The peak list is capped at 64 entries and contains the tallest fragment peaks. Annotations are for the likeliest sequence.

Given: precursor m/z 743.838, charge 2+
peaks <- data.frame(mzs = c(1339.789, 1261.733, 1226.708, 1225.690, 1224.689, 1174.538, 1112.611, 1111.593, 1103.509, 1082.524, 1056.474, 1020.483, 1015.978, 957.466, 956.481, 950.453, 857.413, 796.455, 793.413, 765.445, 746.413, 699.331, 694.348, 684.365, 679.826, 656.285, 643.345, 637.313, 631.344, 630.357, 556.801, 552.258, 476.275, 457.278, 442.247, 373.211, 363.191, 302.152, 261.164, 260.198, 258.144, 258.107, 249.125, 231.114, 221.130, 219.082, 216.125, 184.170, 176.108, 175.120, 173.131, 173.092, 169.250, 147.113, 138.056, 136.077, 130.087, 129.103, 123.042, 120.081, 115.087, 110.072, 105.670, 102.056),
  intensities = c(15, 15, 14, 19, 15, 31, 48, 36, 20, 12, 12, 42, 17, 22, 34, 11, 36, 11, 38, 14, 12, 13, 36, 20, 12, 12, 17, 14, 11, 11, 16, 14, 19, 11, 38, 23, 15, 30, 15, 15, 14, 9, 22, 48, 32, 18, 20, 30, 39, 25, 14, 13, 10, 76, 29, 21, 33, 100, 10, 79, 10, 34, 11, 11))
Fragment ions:
y1 147.113
y3 363.191
y4 476.275
y6 694.348
y7 857.413
y8 1020.483
b2 249.125
y1-H2O 129.103
y1-NH3 130.087
y2-H2O 258.144
y7-CH4SO 793.413
y8-CH4SO 956.481
y9-CH4SO 1103.509
b2-H2O 231.114
b3-H2O 302.152
a2 221.130
imm(E) 102.056
imm(F) 120.081
imm(Y) 136.077
Top candidate: FTAM[+15.9949]YYAM[+15.9949]LSEK
Confidence: 0.99
Next best: none in contention
Modified residues: oxidation on M4 and oxidation on M8; Matched intensity: 46%; Bonds covered: 7 of 11; Protein match: Glutathione reductase (GLR1, P41921); Species: Saccharomyces cerevisiae; Neutral mass: 1485.661 Da; Stretches of unproven order: F1-T2, A3-M4, A7-M8, S10-E11

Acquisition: Species: Saccharomyces cerevisiae. Conditions of this sample: material: mitochondria; genotype: fmp40 deletion; method: Orbitrap Exploris 480, DDA positive mode. The proteins had been digested by trypsin. The data were collected using HCD fragmentation.